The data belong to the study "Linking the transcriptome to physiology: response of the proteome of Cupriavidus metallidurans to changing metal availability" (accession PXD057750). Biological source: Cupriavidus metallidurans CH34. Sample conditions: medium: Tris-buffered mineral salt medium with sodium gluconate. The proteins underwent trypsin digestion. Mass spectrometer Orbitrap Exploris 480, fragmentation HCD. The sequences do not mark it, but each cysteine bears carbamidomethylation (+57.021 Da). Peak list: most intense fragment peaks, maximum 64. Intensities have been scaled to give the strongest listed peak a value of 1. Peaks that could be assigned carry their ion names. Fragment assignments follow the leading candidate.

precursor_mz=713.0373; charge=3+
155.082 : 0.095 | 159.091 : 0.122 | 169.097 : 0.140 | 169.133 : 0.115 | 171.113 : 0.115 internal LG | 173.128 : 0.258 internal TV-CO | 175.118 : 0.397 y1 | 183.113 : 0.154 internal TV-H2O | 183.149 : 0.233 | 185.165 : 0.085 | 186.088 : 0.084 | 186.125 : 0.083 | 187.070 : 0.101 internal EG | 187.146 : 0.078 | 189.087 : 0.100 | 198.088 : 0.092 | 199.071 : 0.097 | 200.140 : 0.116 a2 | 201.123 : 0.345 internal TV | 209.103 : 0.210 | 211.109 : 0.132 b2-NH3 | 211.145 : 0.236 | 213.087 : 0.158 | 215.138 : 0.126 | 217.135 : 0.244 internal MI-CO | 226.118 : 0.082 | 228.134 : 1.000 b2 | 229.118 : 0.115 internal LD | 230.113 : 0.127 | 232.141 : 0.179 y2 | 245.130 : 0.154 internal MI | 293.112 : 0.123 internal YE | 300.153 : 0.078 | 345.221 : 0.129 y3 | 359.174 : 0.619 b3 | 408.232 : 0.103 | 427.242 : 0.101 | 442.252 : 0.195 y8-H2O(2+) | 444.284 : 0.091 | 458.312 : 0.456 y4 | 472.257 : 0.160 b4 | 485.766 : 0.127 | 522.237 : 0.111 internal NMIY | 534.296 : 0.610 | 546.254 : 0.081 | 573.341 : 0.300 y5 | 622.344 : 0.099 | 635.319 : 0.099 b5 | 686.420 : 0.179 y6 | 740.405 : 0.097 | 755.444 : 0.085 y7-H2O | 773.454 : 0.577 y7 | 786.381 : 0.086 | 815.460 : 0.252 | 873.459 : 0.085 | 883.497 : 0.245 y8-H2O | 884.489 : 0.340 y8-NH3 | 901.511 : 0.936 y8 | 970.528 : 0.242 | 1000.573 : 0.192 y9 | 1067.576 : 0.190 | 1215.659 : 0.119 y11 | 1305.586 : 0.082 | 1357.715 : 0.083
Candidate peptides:
1. INMIYEGTNTVQSLDLLGR	99%
Elemental formula: C92H153N25O31S
Theoretical neutral mass: 2136.0885 Da
Explained intensity: 64%
Source protein: 3-methylmercaptopropionyl-CoA dehydrogenase (Rmet_0385, Q1LRF5)
Observed mass: 2136.090 Da
Order taken from the database: I1-N2, E6-T8, N9-T10